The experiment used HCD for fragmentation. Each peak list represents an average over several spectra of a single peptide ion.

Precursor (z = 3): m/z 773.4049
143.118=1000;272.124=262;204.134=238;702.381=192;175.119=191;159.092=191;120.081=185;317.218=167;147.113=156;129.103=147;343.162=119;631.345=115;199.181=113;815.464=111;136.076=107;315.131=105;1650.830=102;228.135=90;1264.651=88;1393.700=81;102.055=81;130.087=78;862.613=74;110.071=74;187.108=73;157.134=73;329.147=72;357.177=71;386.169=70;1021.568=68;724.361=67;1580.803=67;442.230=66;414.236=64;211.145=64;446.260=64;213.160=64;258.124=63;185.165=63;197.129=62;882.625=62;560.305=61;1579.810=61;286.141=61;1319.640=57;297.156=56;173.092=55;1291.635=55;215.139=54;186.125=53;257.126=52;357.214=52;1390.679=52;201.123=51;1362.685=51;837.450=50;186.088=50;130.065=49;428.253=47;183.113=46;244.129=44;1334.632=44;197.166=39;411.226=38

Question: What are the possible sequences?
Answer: GIGDVLIAWENEALLAANELGK + a sodium ion in place of a proton (+21.982 Da) (site open) (prob. 99%)

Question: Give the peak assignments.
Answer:
102.055 immonium E
129.103 y1-H2O
130.087 y1-NH3
143.118 a2
147.113 y1
159.092 immonium W
185.165 VL-CO internal
186.088 AN internal
186.125 y2-H2O
187.108 y2-NH3
204.134 y2
213.160 VL internal
228.135 b3
257.126 AAN internal
258.124 AW internal
272.124 GDV internal
286.141 IGD internal
315.131 ANE internal
317.218 y3
343.162 b4
357.177 NEL internal
386.169 AANE internal
414.236 a5
428.253 y4-H2O
442.230 b5
446.260 y4
560.305 y5
631.345 y6
702.381 y7
815.464 y8
1264.651 y12
1291.635 a12
1319.640 b12
1362.685 a13
1390.679 b13
1393.700 y13
1650.830 y15

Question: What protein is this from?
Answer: Sulfate-binding protein (sbp, P0AG78), residues 203 to 224.

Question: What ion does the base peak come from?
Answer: m/z 143.118 = a2; the first 2 residues (GI), charge 1+, minus CO.

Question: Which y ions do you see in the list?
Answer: y1, y2, y3, y4, y5, y6, y7, y8, y12, y13 and y15.